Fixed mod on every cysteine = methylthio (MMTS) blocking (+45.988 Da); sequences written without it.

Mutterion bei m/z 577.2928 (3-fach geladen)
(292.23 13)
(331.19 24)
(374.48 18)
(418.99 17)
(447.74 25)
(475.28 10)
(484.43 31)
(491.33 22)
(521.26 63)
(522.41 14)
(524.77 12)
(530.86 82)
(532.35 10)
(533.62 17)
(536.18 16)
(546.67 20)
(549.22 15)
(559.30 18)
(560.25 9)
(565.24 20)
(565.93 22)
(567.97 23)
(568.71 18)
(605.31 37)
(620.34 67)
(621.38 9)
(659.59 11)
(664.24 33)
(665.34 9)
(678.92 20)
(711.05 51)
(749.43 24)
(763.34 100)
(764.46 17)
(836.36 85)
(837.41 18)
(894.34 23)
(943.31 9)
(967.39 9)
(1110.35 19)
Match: YQMIQVMSEVFNLK
P(correct): 0.99
Formula: C78H124N18O22S2
Precursor error: -0.8 ppm
Matched intensity: 72%
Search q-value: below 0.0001
Species: Bemisia tabaci
Order not shown by the fragments: Y1-I4, N12-K14
Ion assignments:
* 763.34 = b6+
* 836.36 = y7+
* 620.34 = y5+
* 521.26 = y4+
* 711.05 = y12-H2O++
* 605.31 = b10++
* 664.24 = b5+
* 484.43 = y8++
* 447.74 = b7++
* 749.43 = y6+
* 894.34 = b7+
* 491.33 = b8++
* 678.92 = b11++
* 546.67 = b9-H2O++
* 1110.35 = b9+
* 837.41 = y7+ isotope
* 418.99 = y7++
* 533.62 = y9++
* 764.46 = b6+ isotope
* 536.18 = b4+
* 522.41 = y4+ isotope
* 524.77 = y9-H2O++
* 475.28 = y8-H2O++
* 621.38 = y5+ isotope
* 665.34 = b5+ isotope
* 967.39 = y8+

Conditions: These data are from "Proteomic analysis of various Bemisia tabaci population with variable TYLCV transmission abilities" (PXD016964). The sample was prepared from Bemisia tabaci. The sample: material: whole adult insects; medium: cotton seedlings. Digestion enzyme: trypsin. Instrument of acquisition: LTQ Orbitrap Velos. Expect fragment mass errors of up to 0.5 m/z.